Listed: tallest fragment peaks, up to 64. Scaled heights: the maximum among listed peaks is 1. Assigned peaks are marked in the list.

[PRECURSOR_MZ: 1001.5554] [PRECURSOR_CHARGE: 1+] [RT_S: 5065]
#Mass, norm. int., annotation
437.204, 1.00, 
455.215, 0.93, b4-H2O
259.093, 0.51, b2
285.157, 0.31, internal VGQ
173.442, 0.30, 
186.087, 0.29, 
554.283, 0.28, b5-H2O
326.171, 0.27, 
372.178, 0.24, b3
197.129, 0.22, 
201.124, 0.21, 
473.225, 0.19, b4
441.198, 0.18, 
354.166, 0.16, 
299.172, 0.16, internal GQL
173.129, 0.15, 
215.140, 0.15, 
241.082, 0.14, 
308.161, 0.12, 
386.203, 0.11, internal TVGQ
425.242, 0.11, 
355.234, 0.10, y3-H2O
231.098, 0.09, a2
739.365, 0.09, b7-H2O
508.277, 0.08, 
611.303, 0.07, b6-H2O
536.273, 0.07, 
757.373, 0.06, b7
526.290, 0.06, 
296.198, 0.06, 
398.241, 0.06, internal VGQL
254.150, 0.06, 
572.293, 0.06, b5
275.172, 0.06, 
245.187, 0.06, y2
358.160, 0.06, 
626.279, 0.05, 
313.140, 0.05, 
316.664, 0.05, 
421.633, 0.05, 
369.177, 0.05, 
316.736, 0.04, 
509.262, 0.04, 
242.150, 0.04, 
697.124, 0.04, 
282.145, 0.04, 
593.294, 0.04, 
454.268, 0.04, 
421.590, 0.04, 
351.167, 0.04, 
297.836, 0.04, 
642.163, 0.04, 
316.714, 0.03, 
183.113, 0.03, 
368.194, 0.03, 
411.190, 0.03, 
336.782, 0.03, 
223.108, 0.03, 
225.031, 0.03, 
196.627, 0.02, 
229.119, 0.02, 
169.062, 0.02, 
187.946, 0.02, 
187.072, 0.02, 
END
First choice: EEITVGQLI
Confidence: confident, 98%
Close rivals: none found
Mods: none | Elemental formula: C44H76N10O16 | Error: +4.0 ppm | Bonds covered: 5 of 8 | Precursor neutral mass: 1000.548 Da

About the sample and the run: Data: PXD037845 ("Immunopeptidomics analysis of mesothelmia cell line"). The sample was obtained from Homo sapiens. Protease treatment was omitted before the peptides were measured. These spectra were measured on Orbitrap Fusion.